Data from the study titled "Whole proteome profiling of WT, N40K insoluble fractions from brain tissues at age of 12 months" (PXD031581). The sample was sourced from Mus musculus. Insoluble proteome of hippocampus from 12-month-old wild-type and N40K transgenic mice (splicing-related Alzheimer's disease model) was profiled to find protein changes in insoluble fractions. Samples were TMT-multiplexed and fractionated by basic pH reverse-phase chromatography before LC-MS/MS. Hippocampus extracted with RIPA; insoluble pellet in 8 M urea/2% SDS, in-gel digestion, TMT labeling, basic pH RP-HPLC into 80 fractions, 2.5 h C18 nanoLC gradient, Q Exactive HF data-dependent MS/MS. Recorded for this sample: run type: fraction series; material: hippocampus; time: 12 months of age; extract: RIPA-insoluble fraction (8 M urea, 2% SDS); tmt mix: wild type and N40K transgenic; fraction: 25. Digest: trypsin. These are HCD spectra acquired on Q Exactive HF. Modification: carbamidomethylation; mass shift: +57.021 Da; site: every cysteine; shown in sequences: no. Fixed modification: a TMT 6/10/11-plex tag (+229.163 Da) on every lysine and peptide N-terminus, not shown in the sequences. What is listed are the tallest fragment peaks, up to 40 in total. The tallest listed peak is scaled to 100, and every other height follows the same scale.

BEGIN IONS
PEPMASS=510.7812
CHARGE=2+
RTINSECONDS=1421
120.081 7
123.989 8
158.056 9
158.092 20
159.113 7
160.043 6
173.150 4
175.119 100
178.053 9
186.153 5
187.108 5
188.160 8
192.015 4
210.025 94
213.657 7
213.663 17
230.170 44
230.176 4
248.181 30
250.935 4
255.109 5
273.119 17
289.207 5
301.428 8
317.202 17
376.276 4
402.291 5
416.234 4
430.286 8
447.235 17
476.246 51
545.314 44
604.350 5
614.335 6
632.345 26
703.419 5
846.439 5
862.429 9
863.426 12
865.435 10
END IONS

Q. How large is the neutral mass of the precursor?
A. The expression (m/z − 1.00728) × 2 evaluates to 1019.548 Da.

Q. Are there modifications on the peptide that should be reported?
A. Nope.

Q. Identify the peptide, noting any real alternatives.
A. SLDSVDR (95%)

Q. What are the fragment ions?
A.
- 158.092: y1-NH3
- 159.113: internal SV-CO
- 175.119: y1
- 187.108: internal SV
- 230.170: whole tag
- 273.119: y2-NH3
- 289.207: a1
- 317.202: b1
- 402.291: a2
- 430.286: b2
- 476.246: y4
- 545.314: b3
- 604.350: a4
- 614.335: b4-H2O
- 632.345: b4
- 846.439: b6

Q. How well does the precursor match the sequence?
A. Calculation gives m/z 510.7798, hence an error of +2.8 ppm.

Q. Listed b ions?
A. b1, b2, b3, b4 and b6.

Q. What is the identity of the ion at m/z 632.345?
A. The signal at m/z 632.345 corresponds to b4, namely the first 4 residues (SLDS), charge 1+.

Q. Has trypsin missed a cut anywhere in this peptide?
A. Zero.